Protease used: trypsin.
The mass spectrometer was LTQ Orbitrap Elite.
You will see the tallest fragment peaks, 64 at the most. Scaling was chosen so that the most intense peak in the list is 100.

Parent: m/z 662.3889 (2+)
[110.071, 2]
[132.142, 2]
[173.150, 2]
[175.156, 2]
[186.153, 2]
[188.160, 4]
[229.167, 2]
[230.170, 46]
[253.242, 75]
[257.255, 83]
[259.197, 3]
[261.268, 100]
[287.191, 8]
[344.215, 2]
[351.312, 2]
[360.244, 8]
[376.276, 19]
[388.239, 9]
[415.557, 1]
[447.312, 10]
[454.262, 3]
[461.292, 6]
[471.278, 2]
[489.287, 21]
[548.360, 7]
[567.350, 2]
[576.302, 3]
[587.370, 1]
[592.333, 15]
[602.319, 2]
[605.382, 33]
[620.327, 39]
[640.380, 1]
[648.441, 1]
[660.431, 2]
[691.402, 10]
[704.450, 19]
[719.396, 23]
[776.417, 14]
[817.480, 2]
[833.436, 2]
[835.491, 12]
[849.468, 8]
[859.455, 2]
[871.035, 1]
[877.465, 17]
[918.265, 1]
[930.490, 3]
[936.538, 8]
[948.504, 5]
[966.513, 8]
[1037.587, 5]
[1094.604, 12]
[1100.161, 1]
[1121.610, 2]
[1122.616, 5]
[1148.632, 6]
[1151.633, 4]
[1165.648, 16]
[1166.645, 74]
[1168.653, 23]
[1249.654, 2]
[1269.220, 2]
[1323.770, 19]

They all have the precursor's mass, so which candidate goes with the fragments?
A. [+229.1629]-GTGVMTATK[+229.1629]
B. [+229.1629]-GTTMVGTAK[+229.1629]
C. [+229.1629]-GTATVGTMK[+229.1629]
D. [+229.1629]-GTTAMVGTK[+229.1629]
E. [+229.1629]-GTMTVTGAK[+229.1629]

Answer: B

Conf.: confident, 99%
Fragment ions:
tag ion: 230.17
a1: 259.20
b1: 287.19
y5-NH3++: 344.22
a2: 360.24
y1: 376.28
b2: 388.24
y2: 447.31
a3: 461.29
b3-H2O: 471.28
b3: 489.29
y3: 548.36
y4-H2O: 587.37
a4: 592.33
b4-H2O: 602.32
y4: 605.38
b4: 620.33
a5: 691.40
y5: 704.45
b5: 719.40
b6: 776.42
y6-H2O: 817.48
y6: 835.49
a7: 849.47
b7-H2O: 859.46
b7: 877.47
b8-H2O: 930.49
y7: 936.54
b8: 948.50
y8: 1037.59
parent: 1323.77